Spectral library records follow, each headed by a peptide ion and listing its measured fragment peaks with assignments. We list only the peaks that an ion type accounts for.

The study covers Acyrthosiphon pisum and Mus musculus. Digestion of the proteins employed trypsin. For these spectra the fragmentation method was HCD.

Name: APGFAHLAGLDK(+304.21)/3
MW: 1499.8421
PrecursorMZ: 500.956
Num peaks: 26
110.071 45 H immonium
120.081 10 F immonium
141.102 37 a2
155.082 11 PG internal
169.097 13 b2
209.103 9 AH internal
251.150 9 HL internal
302.150 10 PGF internal
305.215 12 intact tag
322.187 8 AHL internal
347.687 14 b7^2+
373.187 13 b4
413.193 19 GFAH internal
451.320 62 y1
510.246 59 PGFAH internal
529.320 9 y7^2+
566.347 100 y2
581.283 18 b6
623.330 13 PGFAHL internal
666.883 14 y10^2+
679.431 15 y3
694.367 9 b7
736.452 70 y4
807.489 67 y5
822.425 8 b9
920.574 21 y6
Posterior probability: 99%

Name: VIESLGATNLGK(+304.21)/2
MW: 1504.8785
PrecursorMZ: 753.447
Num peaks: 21
185.165 47 a2
213.160 34 b2
243.134 7 IE internal
305.215 15 intact tag
312.156 15 IES-H2O internal
330.166 8 IES internal
342.203 11 b3
411.224 17 b4-H2O
429.234 11 b4
451.320 32 y1
508.342 100 y2
621.426 33 y3
718.443 6 y4-NH3
735.468 36 y4
836.516 45 y5
907.554 15 y6
946.564 8 y7-H2O
947.550 8 y7-NH3
964.575 52 y7
1077.659 7 y8
1164.693 6 y9
Posterior probability: 99%

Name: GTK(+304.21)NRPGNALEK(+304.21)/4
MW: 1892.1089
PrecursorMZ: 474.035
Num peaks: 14
226.164 6 y1^2+
281.680 15 y2-H2O^2+
305.215 17 intact tag
400.898 7 b9^3+
431.265 11 b5^2+
451.320 74 y1
508.304 5 b7^2+
562.352 25 y2-H2O
565.324 97 b8^2+
580.363 100 y2
586.344 7 y8-NH3^2+
600.842 92 b9^2+
657.384 12 b10^2+
693.447 5 y3
Posterior probability: 99%